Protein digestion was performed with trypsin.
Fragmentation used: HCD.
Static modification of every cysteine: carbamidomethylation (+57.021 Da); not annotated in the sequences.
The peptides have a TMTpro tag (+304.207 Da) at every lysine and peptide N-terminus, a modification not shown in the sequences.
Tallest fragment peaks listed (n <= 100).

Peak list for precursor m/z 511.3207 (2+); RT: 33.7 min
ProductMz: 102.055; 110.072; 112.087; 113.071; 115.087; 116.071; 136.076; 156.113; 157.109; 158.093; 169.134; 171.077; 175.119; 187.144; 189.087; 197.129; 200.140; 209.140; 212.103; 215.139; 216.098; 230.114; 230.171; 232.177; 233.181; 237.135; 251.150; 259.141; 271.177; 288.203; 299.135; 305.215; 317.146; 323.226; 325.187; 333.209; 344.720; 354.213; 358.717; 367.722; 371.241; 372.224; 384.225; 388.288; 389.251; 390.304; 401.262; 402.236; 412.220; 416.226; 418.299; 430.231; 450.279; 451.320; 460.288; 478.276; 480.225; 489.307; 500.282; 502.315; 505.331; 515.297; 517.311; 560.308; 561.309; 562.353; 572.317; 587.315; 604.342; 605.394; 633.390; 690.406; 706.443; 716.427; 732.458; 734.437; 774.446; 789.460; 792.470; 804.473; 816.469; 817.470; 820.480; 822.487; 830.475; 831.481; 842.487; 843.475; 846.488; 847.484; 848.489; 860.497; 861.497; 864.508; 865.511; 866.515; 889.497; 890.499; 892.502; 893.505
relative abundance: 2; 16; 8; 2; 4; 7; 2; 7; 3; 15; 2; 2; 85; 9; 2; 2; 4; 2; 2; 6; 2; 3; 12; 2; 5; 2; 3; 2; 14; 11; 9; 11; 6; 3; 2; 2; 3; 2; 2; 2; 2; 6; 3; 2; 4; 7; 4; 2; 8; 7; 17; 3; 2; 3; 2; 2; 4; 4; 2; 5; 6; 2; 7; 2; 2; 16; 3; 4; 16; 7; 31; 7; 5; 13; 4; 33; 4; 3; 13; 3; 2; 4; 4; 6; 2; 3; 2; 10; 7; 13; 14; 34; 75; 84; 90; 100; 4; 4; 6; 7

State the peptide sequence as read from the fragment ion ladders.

A neutral mass of 1020.627 Da follows from the precursor at m/z 511.3207 with charge 2+.

y series | from C-terminus | start H2O + H+ (19.018):
y1 175.119: +156.101 = R
y2 288.203: +113.084 = L/I
y3 389.251: +101.048 = T
y4 460.288: +71.037 = A
y5 517.311: +57.023 = G
y6 604.342: +87.031 = S
From the last y ion to the whole peptide (MH+): 417.29 = L/I with the terminal +304.21

Stepping through the b ions from the N-terminus, beginning from a proton (1.007):
b1 418.299: +417.292 = L/I with the terminal +304.21
b2 505.331: +87.032 = S
b3 562.353: +57.022 = G
b4 633.390: +71.037 = A
b5 734.437: +101.047 = T
Between the last b ion and the whole peptide (MH+ - H2O): 269.19 = tentatively L/I + R, order unknown

LSGATIR is the matched peptide, and its calculated mass is 1020.625 Da. The ladders do not distinguish L from I.

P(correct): 99%
Identified fragments:
y1: 175.12
b5: 734.44
b4: 633.39
b1: 418.30
b3: 562.35
y6: 604.34
y1-NH3: 158.09
y2-NH3: 271.18
b5-H2O: 716.43
y2: 288.20
tag ion: 305.22
imm R-NH3: 112.09
a1: 390.30
a4: 605.39
y5: 517.31
internal SGAT: 317.15
y3-NH3: 372.22
b2: 505.33
a5: 706.44
parent-H2O++: 502.32
y6-NH3: 587.32
y3: 389.25
internal GAT: 230.11
y1-H2O: 157.11
internal SGA: 216.10
y4: 460.29
y5-NH3: 500.28
internal GAT-H2O: 212.10
y3-H2O: 371.24